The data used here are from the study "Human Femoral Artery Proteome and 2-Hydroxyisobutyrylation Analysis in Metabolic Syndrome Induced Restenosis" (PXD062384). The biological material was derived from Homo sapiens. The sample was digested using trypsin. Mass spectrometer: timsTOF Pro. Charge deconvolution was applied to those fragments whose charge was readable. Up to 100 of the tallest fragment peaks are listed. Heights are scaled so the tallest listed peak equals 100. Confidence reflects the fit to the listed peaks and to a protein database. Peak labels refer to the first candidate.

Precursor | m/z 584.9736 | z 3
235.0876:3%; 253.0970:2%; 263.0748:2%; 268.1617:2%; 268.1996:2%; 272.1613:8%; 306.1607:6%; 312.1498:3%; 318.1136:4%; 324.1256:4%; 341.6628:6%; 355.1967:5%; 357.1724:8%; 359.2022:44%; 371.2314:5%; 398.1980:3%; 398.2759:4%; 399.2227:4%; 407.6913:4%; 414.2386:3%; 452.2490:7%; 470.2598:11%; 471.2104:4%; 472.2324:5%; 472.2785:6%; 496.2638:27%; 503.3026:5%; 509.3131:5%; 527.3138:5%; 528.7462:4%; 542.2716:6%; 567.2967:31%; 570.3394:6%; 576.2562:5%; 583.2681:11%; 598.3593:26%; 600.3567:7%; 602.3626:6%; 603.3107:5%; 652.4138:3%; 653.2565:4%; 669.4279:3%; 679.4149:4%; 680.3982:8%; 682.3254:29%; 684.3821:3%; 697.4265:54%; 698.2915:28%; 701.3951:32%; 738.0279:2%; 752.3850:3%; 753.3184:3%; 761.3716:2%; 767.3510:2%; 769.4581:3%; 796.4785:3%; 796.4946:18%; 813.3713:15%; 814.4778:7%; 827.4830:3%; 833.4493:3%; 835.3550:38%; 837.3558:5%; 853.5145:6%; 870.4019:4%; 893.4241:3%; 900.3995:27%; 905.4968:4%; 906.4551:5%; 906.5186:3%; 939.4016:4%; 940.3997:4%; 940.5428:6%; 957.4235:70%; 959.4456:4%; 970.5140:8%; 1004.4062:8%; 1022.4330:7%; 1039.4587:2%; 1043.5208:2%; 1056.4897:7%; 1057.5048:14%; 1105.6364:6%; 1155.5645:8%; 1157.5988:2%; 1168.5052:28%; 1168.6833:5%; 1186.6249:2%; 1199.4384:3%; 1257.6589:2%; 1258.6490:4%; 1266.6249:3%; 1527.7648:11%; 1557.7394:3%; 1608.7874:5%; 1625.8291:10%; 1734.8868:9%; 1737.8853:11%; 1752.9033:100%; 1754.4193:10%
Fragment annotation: 359.2022 (y3 +PSR); 496.2638 (y4 +H); 567.2967 (y5 +A); 682.3254 (y6 +D); 341.6628 (y6++); 813.3713 (y7 +M); 900.3995 (y8 +S); 957.4235 (y9 +G); 1056.4897 (y10 +V); 528.7462 (y10++); 1155.5645 (y11 +V); 1527.7648 (y15); 527.3138 (b5); 598.3593 (b6 +A); 697.4265 (b7 +V); 796.4946 (b8 +V); 853.5145 (b9 +G); 940.5428 (b10 +S); 1186.6249 (b12 +MD); 1257.6589 (b13 +A); 939.4016 (y9-H2O); 940.3997 (y9-NH3); 1039.4587 (y10-NH3); 509.3131 (b5-H2O); 679.4149 (b7-H2O); 680.3982 (b7-NH3); 669.4279 (a7); 1752.9033 (precursor); 272.1613 (internal-TAV); 318.1136 (internal-MDA); 371.2314 (internal-TAVV); 399.2227 (internal-PSIT); 470.2598 (internal-PSITA)
Likeliest peptide: KPSITAVVGSMDAHPSR [99%]
Mods: none | Calculated monoisotopic mass: 1751.8989 Da | Matched intensity: 57% | Bonds covered: 11 of 16 | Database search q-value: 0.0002 | Taxon: Homo sapiens | Observed mass: 1751.899 Da | Residues the ladder does not order: K1-P2, S3-T5, P15-R17